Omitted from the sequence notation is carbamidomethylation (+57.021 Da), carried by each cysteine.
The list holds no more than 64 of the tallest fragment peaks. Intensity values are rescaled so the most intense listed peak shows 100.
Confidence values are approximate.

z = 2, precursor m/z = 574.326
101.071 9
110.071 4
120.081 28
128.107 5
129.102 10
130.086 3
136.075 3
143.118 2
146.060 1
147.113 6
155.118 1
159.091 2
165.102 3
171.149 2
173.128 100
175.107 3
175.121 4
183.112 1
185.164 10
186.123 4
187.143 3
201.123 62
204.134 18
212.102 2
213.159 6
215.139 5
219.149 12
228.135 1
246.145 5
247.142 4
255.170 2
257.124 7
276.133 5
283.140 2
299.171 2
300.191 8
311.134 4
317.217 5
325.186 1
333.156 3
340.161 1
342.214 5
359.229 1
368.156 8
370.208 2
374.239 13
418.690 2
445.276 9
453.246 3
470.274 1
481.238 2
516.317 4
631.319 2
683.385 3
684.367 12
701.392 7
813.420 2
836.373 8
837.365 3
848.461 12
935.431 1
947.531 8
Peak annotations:
147.113: y1
204.134: y2
317.217: y3
374.239: y4
445.276: y5
516.317: y6
701.392: y8
848.461: y9
947.531: y10
201.123: b2
300.191: b3
129.102: y1-H2O
130.086: y1-NH3
186.123: y2-H2O
684.367: y8-NH3
183.112: b2-H2O
813.420: b9-H2O
173.128: a2
219.149: int VF-CO
228.135: int GIG
247.142: int VF
257.124: int QGA
276.133: int FQ
299.171: int AGIG
333.156: int FQG
101.071: imm(Q)
120.081: imm(F)
Sequence: TVVFQGAAGIGK, almost certain
Chemical formula: C52H86N14O15; Bonds covered: 9 of 11; Precursor neutral mass: 1146.637 Da

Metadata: Sample species: Mus musculus. The protein sample was treated with trypsin for digestion. Peptides were fragmented with HCD and the spectra were recorded on Q Exactive HF.